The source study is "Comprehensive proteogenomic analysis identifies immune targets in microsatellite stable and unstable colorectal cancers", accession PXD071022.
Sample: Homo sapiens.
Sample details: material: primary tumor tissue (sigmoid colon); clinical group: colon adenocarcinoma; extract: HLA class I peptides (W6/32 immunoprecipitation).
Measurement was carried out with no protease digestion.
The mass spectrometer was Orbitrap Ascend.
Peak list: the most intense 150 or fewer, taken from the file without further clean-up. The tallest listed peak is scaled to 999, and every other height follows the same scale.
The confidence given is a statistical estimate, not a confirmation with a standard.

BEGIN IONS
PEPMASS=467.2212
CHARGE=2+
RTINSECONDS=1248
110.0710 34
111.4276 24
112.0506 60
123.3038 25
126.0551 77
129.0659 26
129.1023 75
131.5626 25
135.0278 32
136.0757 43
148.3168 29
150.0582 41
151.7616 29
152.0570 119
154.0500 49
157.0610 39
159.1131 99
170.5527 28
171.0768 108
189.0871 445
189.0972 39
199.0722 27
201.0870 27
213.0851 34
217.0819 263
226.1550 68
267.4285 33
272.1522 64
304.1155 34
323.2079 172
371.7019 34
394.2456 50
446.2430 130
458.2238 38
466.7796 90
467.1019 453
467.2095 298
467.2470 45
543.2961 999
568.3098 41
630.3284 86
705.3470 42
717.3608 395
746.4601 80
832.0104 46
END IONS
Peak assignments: 150.0582 -> y1 +M | 446.2430 -> y4 +PKA | 543.2961 -> y5 +P | 272.1522 -> y5++ | 630.3284 -> y6 +S | 717.3608 -> y7 +S | 217.0819 -> b2 +SE | 304.1155 -> b3 +S | 199.0722 -> b2-H2O | 189.0871 -> a2 | 226.1550 -> int PK | 323.2079 -> int PPK | 394.2456 -> int PPKA
Suggested sequence: SESSPPKAM
Conf.: 99%
Modifications: none
Formula: C38H64N10O15S
Monoisotopic mass: 932.4273 Da
Matched intensity: 56%
Bond coverage: 5 of 8
Protein match: LIM domain and actin-binding protein 1 (LIMA1, Q9UHB6)
Protein positions: 371-379
Taxon: Homo sapiens
Precursor neutral mass: 932.428 Da
Residues whose order the peaks leave open: S1-E2, P6-A8